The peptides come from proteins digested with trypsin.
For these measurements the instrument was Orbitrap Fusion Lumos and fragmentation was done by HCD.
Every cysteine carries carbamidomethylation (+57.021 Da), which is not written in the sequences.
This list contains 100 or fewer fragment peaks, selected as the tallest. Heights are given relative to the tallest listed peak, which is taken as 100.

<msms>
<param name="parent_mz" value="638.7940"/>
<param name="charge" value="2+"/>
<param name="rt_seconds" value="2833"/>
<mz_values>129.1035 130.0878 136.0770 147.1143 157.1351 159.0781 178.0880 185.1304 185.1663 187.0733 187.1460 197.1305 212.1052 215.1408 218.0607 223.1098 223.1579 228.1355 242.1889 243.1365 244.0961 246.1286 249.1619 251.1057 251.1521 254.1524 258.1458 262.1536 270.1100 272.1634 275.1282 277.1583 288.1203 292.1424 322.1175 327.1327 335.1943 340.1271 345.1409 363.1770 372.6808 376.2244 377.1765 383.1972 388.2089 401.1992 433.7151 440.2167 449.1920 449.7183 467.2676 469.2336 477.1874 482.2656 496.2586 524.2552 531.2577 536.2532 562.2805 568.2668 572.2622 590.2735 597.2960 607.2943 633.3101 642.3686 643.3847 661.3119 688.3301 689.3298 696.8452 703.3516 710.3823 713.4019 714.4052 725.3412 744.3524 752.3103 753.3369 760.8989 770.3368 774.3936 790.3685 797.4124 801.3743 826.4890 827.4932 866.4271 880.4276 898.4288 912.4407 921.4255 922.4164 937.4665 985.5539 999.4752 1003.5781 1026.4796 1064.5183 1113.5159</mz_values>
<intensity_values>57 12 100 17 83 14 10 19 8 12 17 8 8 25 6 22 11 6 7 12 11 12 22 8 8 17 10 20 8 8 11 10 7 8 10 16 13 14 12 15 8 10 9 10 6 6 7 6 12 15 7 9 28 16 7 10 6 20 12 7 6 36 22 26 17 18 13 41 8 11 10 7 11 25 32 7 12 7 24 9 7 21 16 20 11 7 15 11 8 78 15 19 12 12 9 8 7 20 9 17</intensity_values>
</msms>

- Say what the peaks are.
    129.1035 y1-H2O
  130.0878 y1-NH3
  136.0770 imm Y
  147.1143 y1
  223.1098 a2
  251.1057 b2
  335.1943 y3
  482.2656 y4
  597.2960 y5
  710.3823 y6
  797.4124 y7
  912.4407 y8
  1026.4796 y9
  1113.5159 y10

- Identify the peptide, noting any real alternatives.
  {"YSNDSIDFSTK": "almost certain"}